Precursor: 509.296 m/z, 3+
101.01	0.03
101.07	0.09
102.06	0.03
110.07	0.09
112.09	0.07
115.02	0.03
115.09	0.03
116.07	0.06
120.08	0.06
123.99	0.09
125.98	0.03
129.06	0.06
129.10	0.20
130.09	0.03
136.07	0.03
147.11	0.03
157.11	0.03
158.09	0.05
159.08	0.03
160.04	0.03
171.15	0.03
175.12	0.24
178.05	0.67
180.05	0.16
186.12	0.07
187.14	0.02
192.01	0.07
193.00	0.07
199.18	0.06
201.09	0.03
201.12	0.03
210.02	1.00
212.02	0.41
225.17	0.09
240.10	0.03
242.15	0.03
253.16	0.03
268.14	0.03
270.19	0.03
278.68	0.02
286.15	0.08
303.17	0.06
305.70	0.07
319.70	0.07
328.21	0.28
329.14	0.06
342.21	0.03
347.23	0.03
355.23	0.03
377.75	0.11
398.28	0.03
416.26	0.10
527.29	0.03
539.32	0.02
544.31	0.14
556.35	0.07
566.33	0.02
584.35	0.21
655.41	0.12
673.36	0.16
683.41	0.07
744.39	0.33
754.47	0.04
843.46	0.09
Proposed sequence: RLKGEVVAEQLQR
Estimated probability: 0.99
Mods: none; Chemical formula: C65H116N22O20; Monoisotopic mass: 1524.8736 Da; Bond coverage: 10 of 12; Stretches of unproven order: R1-L2, G4-E5
Assigned peaks: 175.12 = y1+ +R; 303.17 = y2+ +Q; 416.26 = y3+ +L; 544.31 = y4+ +Q; 673.36 = y5+ +E; 744.39 = y6+ +A; 843.46 = y7+ +V; 270.19 = b2+ +RL; 398.28 = b3+ +K; 584.35 = b5+ +GE; 683.41 = b6+ +V; 342.21 = b6++; 157.11 = y1-H2O+; 158.09 = y1-NH3+; 286.15 = y2-NH3+; 527.29 = y4-NH3+; 253.16 = b2-NH3+; 566.33 = b5-H2O+; 556.35 = a5+; 329.14 = internal AEQ; 101.07 = imm Q; 102.06 = imm E; 112.09 = imm R-NH3

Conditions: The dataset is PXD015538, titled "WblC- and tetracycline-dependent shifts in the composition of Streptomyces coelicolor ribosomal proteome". This sample is of Streptomyces coelicolor A3(2) origin. Sample details: strain: A3(2); material: 70S ribosome fraction; genotype: wblC deletion mutant; treatment: tetracycline; dose: 0.25 µg/ml; time: 2 h. Proteolysis: trypsin. Instrument used: Q Exactive. Fragmentation used: HCD.